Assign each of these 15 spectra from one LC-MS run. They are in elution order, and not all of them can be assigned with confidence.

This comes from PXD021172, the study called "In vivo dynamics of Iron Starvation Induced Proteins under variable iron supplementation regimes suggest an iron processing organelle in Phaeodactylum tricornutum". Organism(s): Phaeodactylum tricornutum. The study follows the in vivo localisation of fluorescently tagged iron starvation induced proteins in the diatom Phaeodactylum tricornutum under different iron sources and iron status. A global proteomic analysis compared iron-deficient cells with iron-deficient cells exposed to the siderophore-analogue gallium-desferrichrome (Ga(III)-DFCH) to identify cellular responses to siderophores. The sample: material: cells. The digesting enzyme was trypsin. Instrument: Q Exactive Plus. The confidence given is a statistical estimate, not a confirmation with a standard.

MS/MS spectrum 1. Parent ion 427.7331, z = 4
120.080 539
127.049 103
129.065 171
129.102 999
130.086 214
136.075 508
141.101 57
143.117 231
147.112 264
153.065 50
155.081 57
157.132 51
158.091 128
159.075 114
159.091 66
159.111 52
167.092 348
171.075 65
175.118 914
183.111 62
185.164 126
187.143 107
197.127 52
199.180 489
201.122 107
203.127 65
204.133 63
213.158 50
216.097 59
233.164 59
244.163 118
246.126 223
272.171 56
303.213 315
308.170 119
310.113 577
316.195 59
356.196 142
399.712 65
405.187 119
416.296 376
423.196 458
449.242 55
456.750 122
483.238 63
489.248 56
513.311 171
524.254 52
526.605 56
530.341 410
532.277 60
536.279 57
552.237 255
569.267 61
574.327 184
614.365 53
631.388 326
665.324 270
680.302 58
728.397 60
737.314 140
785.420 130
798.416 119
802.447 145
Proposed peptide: [+57.0215]-LIDHLEQGNTNLKR (uncertain, 50%); alternatively LIDH[+57.0215]LEQGNTNLKR (outside chance, 15%); alternatively LID[+57.0215]HLEQGNTNLKR (outside chance, 5%); alternatively other (outside chance, 30%)
Localization is not certain.
Interpreted peaks under the best match:
143.117 → a1
158.091 → y1-17
175.118 → y1
303.213 → y2
316.195 → y5^2+
416.296 → y3
456.750 → y8-18^2+
513.311 → y4-17
530.341 → y4
536.279 → b4
614.365 → y5-17
631.388 → y5
728.397 → y6-17
785.420 → y7-17
802.447 → y7

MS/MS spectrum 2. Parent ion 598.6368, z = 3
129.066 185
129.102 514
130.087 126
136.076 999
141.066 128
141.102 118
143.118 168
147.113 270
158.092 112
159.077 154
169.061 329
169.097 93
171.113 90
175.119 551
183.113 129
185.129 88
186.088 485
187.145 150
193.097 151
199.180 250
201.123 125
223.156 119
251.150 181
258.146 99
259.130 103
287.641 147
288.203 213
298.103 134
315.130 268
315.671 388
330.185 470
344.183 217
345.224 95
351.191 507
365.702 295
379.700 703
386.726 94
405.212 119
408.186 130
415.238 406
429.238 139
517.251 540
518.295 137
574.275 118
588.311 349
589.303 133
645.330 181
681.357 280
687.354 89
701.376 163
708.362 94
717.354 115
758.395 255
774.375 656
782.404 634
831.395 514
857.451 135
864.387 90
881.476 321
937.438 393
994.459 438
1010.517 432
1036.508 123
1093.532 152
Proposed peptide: no reliable match

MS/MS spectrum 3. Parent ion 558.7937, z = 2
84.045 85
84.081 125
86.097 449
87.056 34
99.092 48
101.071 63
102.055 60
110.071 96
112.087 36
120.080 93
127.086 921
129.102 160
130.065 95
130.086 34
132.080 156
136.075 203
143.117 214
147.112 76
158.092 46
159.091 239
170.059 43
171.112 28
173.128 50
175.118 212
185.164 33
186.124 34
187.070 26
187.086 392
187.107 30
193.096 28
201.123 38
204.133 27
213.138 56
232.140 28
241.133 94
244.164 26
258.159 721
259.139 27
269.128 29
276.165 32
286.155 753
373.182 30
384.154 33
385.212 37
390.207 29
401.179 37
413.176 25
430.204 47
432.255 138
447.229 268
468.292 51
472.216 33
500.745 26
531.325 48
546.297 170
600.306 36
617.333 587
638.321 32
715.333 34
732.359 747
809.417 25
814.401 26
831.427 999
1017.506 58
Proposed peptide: VWVDAVGNTR (secure, 99%)
Modifications: none
Elemental formula: C49H77N15O15
Cleavages seen: 9 of 9
Organism: Phaeodactylum tricornutum
Cleavage: one end was not made by the enzyme
Interpreted peaks:
87.056 → imm. N
112.087 → imm. R-17
143.117 → AV-28 internal
158.092 → y1-17
159.091 → imm. W
171.112 → AV internal
175.118 → y1
187.070 → DA internal
258.159 → a2
259.139 → y2-17
276.165 → y2
286.155 → b2
373.182 → y3-17
390.207 → y3
401.179 → WVD internal
430.204 → y4-17
447.229 → y4
472.216 → WVDA internal
500.745 → y9-17^2+
546.297 → y5
600.306 → y6-17
617.333 → y6
715.333 → y7-17
732.359 → y7
814.401 → y8-17
831.427 → y8
1017.506 → y9

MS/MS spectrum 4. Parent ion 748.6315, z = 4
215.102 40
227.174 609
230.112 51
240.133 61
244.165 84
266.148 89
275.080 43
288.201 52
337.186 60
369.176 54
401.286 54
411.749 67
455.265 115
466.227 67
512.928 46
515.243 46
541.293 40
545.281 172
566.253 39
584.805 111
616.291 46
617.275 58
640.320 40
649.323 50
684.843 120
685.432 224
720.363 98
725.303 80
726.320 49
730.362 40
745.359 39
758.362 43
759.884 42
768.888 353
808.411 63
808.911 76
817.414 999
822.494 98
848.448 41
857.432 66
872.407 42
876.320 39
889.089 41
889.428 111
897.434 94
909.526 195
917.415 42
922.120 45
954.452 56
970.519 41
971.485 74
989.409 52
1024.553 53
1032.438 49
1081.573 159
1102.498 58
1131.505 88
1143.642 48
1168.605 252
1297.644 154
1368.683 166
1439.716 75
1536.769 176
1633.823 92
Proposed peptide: LLVDDGKTQLNC[+57.0215]PPAAESGDSHGNLLLR as its M+1 isotope (secure, 99%)
Modifications: carbamidomethylation on C12
Elemental formula: C126H208N38O44S
Cleavages seen: 18 of 27
Organism: Phaeodactylum tricornutum
Interpreted peaks:
215.102 → VD internal
227.174 → b2
230.112 → TQ internal
240.133 → PAA internal
266.148 → PPA internal
275.080 → NC[+57.0215] internal
288.201 → y2
337.186 → PPAA internal
369.176 → PAAE internal
401.286 → y3
411.749 → y7^2+
455.265 → y8^2+
466.227 → PPAAE internal
512.928 → y15^3+
541.293 → y10^2+
545.281 → y16^3+
584.805 → y11^2+
640.320 → y12-18^2+
649.323 → y12^2+
684.843 → y13^2+
685.432 → y6
720.363 → y14^2+
759.884 → y15-18^2+
768.888 → y15^2+
808.411 → y16-18^2+
808.911 → y16-18^2+ iso1
817.414 → y16^2+
822.494 → y7
889.089 → y25^3+
889.428 → y25^3+ iso1
897.434 → y17^2+
909.526 → y8
922.120 → y26^3+
954.452 → y18^2+
970.519 → b9
1024.553 → y9
1081.573 → y10
1168.605 → y11
1297.644 → y12
1368.683 → y13
1439.716 → y14
1536.769 → y15
1633.823 → y16

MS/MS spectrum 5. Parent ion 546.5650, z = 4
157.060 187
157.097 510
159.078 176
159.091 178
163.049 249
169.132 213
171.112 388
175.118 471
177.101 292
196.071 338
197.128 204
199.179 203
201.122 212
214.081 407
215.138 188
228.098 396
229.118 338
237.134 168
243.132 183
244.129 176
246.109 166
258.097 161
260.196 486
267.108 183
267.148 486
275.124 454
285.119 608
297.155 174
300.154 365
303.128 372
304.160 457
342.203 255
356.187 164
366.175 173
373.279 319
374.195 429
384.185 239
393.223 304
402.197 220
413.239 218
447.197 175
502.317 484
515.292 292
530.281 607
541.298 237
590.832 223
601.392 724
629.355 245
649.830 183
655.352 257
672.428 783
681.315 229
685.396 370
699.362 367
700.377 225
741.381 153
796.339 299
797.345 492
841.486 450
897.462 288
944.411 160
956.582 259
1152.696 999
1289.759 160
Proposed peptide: VGSSAVGVVHHPVGNIAVELLK as its M+1 isotope (secure, 99%)
Modifications: none
Elemental formula: C98H164N28O28
Cleavages seen: 13 of 21
Organism: Phaeodactylum tricornutum
Interpreted peaks:
157.097 → b2
228.098 → SSA-18 internal
244.129 → b3
246.109 → SSA internal
260.196 → y2
300.154 → AVE internal
303.128 → GSSA internal
342.203 → VEL internal
373.279 → y3
374.195 → VHH internal
384.185 → b5-18
393.223 → GVVH internal
402.197 → b5
413.239 → IAVE internal
502.317 → y4
601.392 → y5
672.428 → y6
699.362 → b15^2+
841.486 → y16^2+
956.582 → y9
1152.696 → y11
1289.759 → y12

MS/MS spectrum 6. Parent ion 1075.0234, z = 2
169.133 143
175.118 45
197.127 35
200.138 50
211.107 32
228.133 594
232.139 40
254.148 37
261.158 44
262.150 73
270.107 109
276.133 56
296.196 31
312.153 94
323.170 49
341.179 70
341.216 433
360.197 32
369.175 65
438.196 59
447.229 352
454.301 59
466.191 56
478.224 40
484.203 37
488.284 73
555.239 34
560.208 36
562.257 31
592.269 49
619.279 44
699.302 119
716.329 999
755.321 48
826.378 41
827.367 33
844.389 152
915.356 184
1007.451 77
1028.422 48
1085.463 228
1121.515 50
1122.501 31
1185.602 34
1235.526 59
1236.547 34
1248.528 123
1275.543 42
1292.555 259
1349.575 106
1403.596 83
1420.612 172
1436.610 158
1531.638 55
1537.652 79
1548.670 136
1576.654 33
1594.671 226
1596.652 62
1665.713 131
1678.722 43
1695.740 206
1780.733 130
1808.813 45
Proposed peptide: unknown

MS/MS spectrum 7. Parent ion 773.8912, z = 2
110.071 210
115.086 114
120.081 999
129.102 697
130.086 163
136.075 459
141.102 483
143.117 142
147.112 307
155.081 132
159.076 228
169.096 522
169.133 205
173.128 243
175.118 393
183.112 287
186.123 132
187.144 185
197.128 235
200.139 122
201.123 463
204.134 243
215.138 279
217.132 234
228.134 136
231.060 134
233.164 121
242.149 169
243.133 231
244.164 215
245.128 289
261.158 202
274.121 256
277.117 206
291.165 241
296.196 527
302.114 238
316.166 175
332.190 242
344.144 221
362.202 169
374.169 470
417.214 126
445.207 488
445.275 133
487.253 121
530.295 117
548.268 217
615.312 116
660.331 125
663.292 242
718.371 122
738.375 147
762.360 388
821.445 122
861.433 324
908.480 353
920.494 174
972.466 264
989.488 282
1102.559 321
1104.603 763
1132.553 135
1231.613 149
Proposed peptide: APFEIQVVDE[+57.0215]ASGK (probable, 85%); alternatively other (outside chance, 15%)
Modifications: carbamidomethylation on E10
Elemental formula: C68H107N17O24
Cleavages seen: 13 of 13
Organism: Phaeodactylum tricornutum
Interpreted peaks:
120.081 → imm. F
129.102 → y1-18
130.086 → y1-17
141.102 → a2
147.112 → y1
169.096 → b2
186.123 → y2-18
204.134 → y2
291.165 → y3
316.166 → b3
362.202 → y4
374.169 → PFE internal
417.214 → a4
445.207 → b4
487.253 → PFEI internal
548.268 → y5
615.312 → PFEIQ internal
663.292 → y6
738.375 → y13^2+
762.360 → y7
861.433 → y8
972.466 → y9-17
989.488 → y9
1231.613 → y11

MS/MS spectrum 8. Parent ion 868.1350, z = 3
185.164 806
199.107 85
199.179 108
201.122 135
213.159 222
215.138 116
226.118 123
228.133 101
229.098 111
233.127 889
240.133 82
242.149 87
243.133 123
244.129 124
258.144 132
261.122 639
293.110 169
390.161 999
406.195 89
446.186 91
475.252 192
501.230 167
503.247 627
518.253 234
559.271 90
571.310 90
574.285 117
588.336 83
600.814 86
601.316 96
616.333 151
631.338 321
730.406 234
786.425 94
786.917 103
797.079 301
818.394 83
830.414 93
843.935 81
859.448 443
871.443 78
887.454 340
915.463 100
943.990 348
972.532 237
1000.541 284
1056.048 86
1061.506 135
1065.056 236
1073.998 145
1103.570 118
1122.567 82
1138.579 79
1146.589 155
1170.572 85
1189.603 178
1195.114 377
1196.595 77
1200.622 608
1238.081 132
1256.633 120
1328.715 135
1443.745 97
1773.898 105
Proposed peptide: LVPYEIISDKDKPMIEVIQNEK as its M+1 isotope (secure, 99%)
Modifications: none
Elemental formula: C117H193N27O37S
Cleavages seen: 17 of 21
Organism: Phaeodactylum tricornutum
Interpreted peaks:
185.164 → a2
201.122 → IS internal
213.159 → b2
215.138 → EI-28 internal
229.098 → PM internal
233.127 → PY-28 internal
242.149 → IQ internal
243.133 → EI internal
244.129 → DK internal
258.144 → y2-18
261.122 → PY internal
293.110 → YE internal
390.161 → PYE internal
406.195 → YEI internal
446.186 → SDKD internal
501.230 → y4-17
503.247 → PYEI internal
518.253 → y4
571.310 → b10-17^2+
600.814 → y10^2+
601.316 → y10^2+ iso1
616.333 → PYEII internal
631.338 → y5
730.406 → y6
786.425 → y13^2+
797.079 → y20^3+
843.935 → y14^2+
859.448 → y7
887.454 → y15^2+
943.990 → y16^2+
972.532 → y8
1000.541 → y17^2+
1056.048 → y18-18^2+
1065.056 → y18^2+
1103.570 → y9
1146.589 → y19^2+
1195.114 → y20^2+
1200.622 → y10
1256.633 → b11-17
1328.715 → y11
1443.745 → y12
1773.898 → y15

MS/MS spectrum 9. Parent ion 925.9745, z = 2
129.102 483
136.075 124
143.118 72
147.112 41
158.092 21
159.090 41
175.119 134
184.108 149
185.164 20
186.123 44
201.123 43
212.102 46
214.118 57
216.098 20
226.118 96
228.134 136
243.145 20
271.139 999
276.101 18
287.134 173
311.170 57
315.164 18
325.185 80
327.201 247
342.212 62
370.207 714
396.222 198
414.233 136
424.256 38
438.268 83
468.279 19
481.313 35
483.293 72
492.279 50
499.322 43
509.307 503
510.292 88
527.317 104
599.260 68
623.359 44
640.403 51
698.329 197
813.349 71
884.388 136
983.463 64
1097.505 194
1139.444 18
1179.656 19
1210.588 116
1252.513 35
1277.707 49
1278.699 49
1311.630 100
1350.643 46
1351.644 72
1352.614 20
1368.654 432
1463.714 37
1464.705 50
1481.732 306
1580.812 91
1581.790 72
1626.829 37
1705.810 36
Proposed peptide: [+57.0215]-VNVIGTLNVADVC[+57.0215]YTR (favoured, 75%); alternatively other (outside chance, 25%)
Interpreted peaks:
129.102 → a1
136.075 → imm. Y
158.092 → y1-17
175.119 → y1
186.123 → NV-28 internal
214.118 → NV internal
228.134 → LN internal
243.145 → a2
271.139 → b2
327.201 → NVI internal
342.212 → a3
370.207 → b3
483.293 → b4
599.260 → y4
698.329 → y5
813.349 → y6
884.388 → y7
983.463 → y8
1097.505 → y9
1210.588 → y10
1311.630 → y11
1350.643 → y12-18
1351.644 → y12-18 iso1
1368.654 → y12
1463.714 → y13-18
1464.705 → y13-17
1481.732 → y13
1580.812 → y14

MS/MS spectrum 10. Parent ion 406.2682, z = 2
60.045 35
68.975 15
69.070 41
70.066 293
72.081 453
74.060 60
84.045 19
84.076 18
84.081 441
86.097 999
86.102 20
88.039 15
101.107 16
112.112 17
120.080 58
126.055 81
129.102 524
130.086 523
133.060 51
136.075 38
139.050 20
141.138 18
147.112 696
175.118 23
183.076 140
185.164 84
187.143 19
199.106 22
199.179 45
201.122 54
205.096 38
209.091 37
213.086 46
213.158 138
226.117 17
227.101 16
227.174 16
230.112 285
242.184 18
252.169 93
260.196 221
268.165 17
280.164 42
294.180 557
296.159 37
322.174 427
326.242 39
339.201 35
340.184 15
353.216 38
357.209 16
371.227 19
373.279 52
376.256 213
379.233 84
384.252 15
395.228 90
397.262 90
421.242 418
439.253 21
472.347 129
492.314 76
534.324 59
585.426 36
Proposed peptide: EPIVLLK (uncertain, 55%); alternatively PEIVLLK (outside chance, 20%); alternatively other (outside chance, 25%)
Two adjacent residues could be the other way round.
Interpreted peaks under the best match:
70.066 → imm. P
72.081 → imm. V
84.045 → imm. E-18
84.081 → imm. K-17
86.097 → imm. L/I
101.107 → imm. K
129.102 → y1-18
130.086 → y1-17
147.112 → y1
185.164 → IV-28 internal
199.106 → a2
199.179 → LL-28 internal
209.091 → b2-18
213.158 → IV internal
227.101 → b2
227.174 → LL internal
242.184 → y2-18
260.196 → y2
322.174 → b3-18
326.242 → IVL internal
340.184 → b3
373.279 → y3
397.262 → precursor-18^2+
421.242 → b4-18
439.253 → b4
472.347 → y4
534.324 → b5-18
585.426 → y5

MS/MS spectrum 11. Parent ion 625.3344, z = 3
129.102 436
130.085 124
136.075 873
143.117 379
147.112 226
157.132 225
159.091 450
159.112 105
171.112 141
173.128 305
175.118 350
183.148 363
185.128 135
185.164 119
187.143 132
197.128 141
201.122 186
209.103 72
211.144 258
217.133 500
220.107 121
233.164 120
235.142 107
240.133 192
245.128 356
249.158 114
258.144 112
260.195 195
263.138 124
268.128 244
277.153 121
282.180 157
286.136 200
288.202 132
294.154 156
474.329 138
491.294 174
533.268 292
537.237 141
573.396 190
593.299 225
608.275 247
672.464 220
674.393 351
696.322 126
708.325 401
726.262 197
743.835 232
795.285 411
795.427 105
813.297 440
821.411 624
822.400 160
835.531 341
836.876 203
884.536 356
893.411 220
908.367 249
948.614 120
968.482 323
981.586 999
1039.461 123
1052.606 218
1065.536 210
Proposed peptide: [+57.0215]-VHSDDDSILYVVTILK (uncertain, 45%); alternatively VH[+57.0215]SDDDSILYVVTILK (outside chance, 25%); alternatively other (outside chance, 30%)
Localization is not certain.
Interpreted peaks under the best match:
129.102 → a1
130.085 → y1-17
136.075 → imm. Y
147.112 → y1
187.143 → y3^2+
260.195 → y2
294.154 → b2
474.329 → y4
573.396 → y5
672.464 → y6
726.262 → b6
795.285 → b7-18
813.297 → b7
835.531 → y7
908.367 → b8-18
948.614 → y8
1039.461 → b9

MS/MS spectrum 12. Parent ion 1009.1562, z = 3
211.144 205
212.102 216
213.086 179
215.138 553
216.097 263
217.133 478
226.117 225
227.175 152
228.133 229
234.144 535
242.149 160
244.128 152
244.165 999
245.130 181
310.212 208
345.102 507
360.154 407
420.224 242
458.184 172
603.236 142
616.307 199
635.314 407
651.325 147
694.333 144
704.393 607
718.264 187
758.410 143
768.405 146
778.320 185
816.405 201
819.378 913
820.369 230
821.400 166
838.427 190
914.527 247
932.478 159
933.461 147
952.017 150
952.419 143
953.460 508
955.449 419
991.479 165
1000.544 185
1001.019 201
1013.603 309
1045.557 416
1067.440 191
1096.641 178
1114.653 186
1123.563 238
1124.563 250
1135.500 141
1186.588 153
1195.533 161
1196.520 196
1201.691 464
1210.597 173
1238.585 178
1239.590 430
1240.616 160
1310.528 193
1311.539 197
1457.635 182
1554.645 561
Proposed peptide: ALIDKYPIVTIEDPFDQDDW[+15.9949]TNWSK (outside chance, 35%); alternatively other (favoured, 65%)
Interpreted peaks:
234.144 → y2
310.212 → PIV internal
360.154 → DPF internal
420.224 → y3
603.236 → PFDQD internal
635.314 → y5
704.393 → b6
718.264 → PFDQDD internal
819.378 → y6-18
820.369 → y6-17
914.527 → b8
952.419 → y7
1013.603 → b9
1067.440 → y8
1096.641 → b10-18
1114.653 → b10
1310.528 → y10
1311.539 → y10 iso1
1554.645 → y12

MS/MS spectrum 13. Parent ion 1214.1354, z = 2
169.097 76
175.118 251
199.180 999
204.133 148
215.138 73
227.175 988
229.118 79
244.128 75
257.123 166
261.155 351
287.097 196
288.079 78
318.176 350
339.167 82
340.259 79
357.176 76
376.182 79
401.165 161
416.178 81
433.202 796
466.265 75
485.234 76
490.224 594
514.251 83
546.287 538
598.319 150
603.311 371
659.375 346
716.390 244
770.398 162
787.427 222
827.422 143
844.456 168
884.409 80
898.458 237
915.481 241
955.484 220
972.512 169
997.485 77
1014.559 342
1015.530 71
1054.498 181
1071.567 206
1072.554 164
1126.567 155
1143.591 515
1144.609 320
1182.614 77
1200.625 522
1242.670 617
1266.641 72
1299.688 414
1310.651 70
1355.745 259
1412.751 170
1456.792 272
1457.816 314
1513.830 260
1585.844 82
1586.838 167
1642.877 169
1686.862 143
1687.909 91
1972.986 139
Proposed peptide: IILDD[+57.0215]NTETIVEVQQLLGDNK (uncertain, 40%); alternatively IILD[+57.0215]DNTETIVEVQQLLGDNK (outside chance, 10%); alternatively IILDDNTETIVE[+57.0215]VQQLLGDNK (outside chance, 10%); alternatively IILDDNTE[+57.0215]TIVEVQQLLGDNK (outside chance, 10%); alternatively other (outside chance, 30%)
Localization is not certain.
Interpreted peaks under the best match:
199.180 → a2
215.138 → TI internal
227.175 → b2
229.118 → LD internal
244.128 → y2-17
257.123 → QQ internal
261.155 → y2
287.097 → D[+57.0215]N internal
288.079 → DD[+57.0215] internal
339.167 → EVQ-18 internal
340.259 → b3
357.176 → EVQ internal
376.182 → y3
401.165 → LDD[+57.0215] internal
416.178 → y4-17
433.202 → y4
485.234 → EVQQ internal
514.251 → ILDD[+57.0215] internal
546.287 → y5
659.375 → y6
770.398 → y7-17
787.427 → y7
898.458 → y8-17
915.481 → y8
1014.559 → y9
1054.498 → b9-18
1126.567 → y10-17
1143.591 → y10
1242.670 → y11
1266.641 → b11-18
1355.745 → y12
1456.792 → y13
1585.844 → y14
1686.862 → y15
1972.986 → y17

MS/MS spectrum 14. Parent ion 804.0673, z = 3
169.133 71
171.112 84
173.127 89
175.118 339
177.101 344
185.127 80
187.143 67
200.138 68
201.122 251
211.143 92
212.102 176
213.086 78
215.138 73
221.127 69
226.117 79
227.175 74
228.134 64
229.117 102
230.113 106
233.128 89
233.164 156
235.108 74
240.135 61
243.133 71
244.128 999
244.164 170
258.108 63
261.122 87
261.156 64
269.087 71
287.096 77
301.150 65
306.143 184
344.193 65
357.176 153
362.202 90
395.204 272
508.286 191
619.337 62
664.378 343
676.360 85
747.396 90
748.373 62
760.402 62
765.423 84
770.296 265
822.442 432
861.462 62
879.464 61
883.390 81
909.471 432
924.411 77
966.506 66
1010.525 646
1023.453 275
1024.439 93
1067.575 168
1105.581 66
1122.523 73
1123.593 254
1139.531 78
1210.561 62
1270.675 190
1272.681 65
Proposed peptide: [+57.0215]-FTFDSDLGTVFITSGTGVIGYR (favoured, 65%); alternatively other (outside chance, 35%)
Interpreted peaks:
171.112 → LG internal
173.127 → TV-28 internal
175.118 → y1
177.101 → a1
187.143 → IT-28 internal
201.122 → TV internal
215.138 → IT internal
229.117 → DL internal
306.143 → b2
395.204 → y3
508.286 → y4
664.378 → y6
676.360 → y13-18^2+
765.423 → y7
770.296 → b6
822.442 → y8
883.390 → b7
909.471 → y9
1010.525 → y10
1023.453 → b9-18
1105.581 → y11-18
1122.523 → b10-18
1123.593 → y11
1270.675 → y12

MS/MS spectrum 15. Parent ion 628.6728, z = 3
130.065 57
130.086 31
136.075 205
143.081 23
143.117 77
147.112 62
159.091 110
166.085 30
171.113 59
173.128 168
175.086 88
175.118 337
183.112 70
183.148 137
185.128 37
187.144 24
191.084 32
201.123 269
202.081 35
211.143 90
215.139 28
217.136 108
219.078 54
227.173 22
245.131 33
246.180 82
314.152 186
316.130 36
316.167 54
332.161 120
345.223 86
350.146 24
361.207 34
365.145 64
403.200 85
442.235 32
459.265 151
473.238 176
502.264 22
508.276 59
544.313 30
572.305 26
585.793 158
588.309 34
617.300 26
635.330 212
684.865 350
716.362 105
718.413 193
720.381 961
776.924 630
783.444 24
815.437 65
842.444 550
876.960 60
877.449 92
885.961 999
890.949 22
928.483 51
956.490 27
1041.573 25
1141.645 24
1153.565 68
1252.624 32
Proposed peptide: no peptide assigned